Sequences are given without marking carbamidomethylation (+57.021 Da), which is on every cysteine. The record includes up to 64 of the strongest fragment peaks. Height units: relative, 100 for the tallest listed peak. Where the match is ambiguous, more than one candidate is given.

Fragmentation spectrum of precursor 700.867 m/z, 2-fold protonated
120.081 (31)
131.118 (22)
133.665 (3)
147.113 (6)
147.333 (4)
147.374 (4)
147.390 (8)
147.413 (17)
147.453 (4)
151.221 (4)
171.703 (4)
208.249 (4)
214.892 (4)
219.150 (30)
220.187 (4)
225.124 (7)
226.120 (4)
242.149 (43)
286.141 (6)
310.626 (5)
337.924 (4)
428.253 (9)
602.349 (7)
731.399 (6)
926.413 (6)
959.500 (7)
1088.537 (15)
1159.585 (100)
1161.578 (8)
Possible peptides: {"LQAEDLENELVK": "99%"}
Bonds covered: 6 of 11 | From protein: GDP-D-glucose phosphorylase 1 (LOC113500143, A0A7E5W818) | Protein positions: 289-300 | Taxon: Trichoplusia ni | Order taken from the database: L1-Q2, D5-L6, N8-V11
Fragment ions:
147.113,y1
225.124,b2-NH3
242.149,b2
602.349,y5
731.399,y6
959.500,y8
1088.537,y9
1159.585,y10

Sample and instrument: Organisms in this study: Spodoptera frugiperda and Trichoplusia ni. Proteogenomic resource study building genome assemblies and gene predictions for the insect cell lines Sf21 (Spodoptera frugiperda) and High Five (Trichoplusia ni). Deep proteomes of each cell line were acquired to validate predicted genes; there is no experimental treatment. Sample conditions: strain: High Five; material: cells; extract: tryptic peptides, high pH reversed-phase prefractionated; method: MaxQuant Andromeda peak list, HCD FTMS. Cleavage enzyme: trypsin. Fragments with a clear isotope pattern were recalculated as singly charged ions.